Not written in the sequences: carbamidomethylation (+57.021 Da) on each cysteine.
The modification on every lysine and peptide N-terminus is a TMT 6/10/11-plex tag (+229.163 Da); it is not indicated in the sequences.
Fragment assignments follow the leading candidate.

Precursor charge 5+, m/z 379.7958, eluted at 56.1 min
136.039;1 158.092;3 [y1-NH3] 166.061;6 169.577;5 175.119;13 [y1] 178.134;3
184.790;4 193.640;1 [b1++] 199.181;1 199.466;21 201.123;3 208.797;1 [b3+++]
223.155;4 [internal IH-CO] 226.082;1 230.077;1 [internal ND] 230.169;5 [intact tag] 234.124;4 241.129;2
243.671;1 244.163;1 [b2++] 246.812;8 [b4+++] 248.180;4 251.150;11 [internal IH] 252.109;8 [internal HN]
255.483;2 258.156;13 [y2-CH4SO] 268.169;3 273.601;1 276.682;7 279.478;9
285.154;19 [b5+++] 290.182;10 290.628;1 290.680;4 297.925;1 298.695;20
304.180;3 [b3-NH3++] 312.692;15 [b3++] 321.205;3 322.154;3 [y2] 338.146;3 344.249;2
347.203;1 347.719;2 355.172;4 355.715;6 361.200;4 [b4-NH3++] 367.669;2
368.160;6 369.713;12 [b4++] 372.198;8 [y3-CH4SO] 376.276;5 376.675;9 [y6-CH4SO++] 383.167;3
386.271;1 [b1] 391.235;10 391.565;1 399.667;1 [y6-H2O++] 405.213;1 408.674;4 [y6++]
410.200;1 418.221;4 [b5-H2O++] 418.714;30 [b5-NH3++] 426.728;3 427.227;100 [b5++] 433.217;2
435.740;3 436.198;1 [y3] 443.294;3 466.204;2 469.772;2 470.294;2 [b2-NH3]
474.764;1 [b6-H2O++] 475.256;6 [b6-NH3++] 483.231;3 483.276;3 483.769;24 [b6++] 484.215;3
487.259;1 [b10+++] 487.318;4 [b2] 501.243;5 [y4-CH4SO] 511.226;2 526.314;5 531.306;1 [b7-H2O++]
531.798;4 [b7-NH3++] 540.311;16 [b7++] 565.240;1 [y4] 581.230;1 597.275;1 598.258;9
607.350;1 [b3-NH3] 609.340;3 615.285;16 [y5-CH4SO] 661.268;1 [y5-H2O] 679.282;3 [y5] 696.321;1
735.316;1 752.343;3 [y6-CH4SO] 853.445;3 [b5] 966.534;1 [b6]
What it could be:
1) RTHNDIIHNENM[+15.9949]R - 99%
Mods: oxidation on M12; Formula: C74[13C]4H128N27[15N]O25S; Calculated mass: 1893.9431 Da; Precursor error: -0.2 ppm; Matched intensity: 64%; Cleavages seen: 12 of 12; Source protein: Ezrin (EZR, P15311); Protein's organism: Homo sapiens; Measured neutral mass: 1893.943 Da; Residues whose order the peaks leave open: none

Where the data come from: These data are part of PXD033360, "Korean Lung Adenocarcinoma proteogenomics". This one is from Homo sapiens. Sample conditions: material: lung tissue; clinical group: never-smoker lung adenocarcinoma without EGFR or ALK alteration; extract: tryptic peptides, high-pH reversed-phase fraction, global proteome; fraction: 19. Digested with trypsin. Instrument: Q Exactive (fragmentation by HCD).